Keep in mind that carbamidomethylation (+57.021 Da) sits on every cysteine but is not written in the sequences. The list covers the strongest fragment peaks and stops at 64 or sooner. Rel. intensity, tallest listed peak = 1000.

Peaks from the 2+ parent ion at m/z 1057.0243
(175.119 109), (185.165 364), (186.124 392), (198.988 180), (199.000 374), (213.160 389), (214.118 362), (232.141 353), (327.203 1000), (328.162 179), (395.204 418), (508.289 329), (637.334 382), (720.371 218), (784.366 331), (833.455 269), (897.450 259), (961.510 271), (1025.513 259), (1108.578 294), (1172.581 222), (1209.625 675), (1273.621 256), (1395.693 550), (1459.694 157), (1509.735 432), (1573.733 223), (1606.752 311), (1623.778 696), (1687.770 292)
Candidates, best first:
* LVNVNNGETFQLM[Oxidation]ELYGR - 99%
Modifications: oxidation on M13 | Molecular formula: C92H145N25O30S | Calculated mass: 2112.0310 Da | Precursor mass error: +1.4 ppm | Bond coverage: 15 of 17 | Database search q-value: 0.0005 | Protein match: Alpha-2u globulin (Obp3, Q63213) | Precursor neutral mass: 2112.034 Da
What each peak is:
* 175.12 = y1
* 232.14 = y2
* 395.20 = y3
* 508.29 = y4
* 637.33 = y5
* 784.37 = y6
* 897.45 = y7
* 1025.51 = y8
* 1172.58 = y9
* 1273.62 = y10
* 1459.69 = y12
* 1573.73 = y13
* 1687.77 = y14
* 213.16 = b2
* 327.20 = b3
* 720.37 = y6-CH4SO
* 833.46 = y7-CH4SO
* 961.51 = y8-CH4SO
* 1108.58 = y9-CH4SO
* 1209.63 = y10-CH4SO
* 1395.69 = y12-CH4SO
* 1509.74 = y13-CH4SO
* 1623.78 = y14-CH4SO
* 185.17 = a2
* 186.12 = internal VN-CO
* 214.12 = internal VN
* 328.16 = internal NVN

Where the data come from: Origin (species): Rattus norvegicus. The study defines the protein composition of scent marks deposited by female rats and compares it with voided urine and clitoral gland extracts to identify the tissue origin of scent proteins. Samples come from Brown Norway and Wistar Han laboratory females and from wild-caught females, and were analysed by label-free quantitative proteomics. Conditions of this sample: method: nanoLC-MS/MS, data-dependent acquisition, label-free. Digestion was done with trypsin.